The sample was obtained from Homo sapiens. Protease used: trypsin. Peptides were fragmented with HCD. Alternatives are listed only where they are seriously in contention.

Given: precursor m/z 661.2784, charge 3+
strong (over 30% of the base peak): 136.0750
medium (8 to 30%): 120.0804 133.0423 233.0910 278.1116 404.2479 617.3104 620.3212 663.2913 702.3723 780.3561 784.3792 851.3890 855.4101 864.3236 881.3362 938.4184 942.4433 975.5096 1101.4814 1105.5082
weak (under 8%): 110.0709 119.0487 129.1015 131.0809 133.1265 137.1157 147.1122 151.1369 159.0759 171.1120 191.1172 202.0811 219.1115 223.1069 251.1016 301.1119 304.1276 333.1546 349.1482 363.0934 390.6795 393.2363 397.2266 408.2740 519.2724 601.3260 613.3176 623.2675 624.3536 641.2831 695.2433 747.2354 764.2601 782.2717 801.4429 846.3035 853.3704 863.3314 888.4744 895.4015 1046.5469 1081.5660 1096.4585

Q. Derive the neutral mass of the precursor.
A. That works out to 1980.813 Da: (m/z − 1.00728) × 3.

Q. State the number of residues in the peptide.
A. It contains 18 residues.

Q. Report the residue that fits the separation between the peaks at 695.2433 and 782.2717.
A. The match is serine (S): gap 87.0284, residue mass 87.0320.

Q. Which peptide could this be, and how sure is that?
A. FANSC(+57.02)DSVYSAC(+57.02)TDGTVK [0.99]

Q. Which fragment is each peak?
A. F immonium 120.0804, y1-H2O 129.1015, internal SA-CO 131.0809, C(cam) immonium 133.0423, Y immonium 136.0750, y1 147.1122, internal SA 159.0759, a2 191.1172, internal NS 202.0811, b2 219.1115, internal YS-CO 223.1069, internal YS-H2O 233.0910, internal YS 251.1016, b3 333.1546, internal SC(+57.02)D 363.0934, y7²⁺ 390.6795, y4 404.2479, y5 519.2724, y6 620.3212, b6 695.2433, b7-H2O 764.2601, y7 780.3561, b7 782.2717, y8 851.3890, b8-H2O 863.3314, b8 881.3362, y9 938.4184, y10 1101.4814

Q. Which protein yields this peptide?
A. WD repeat-containing protein 89 (WDR89, Q96FK6), residues 78 to 95.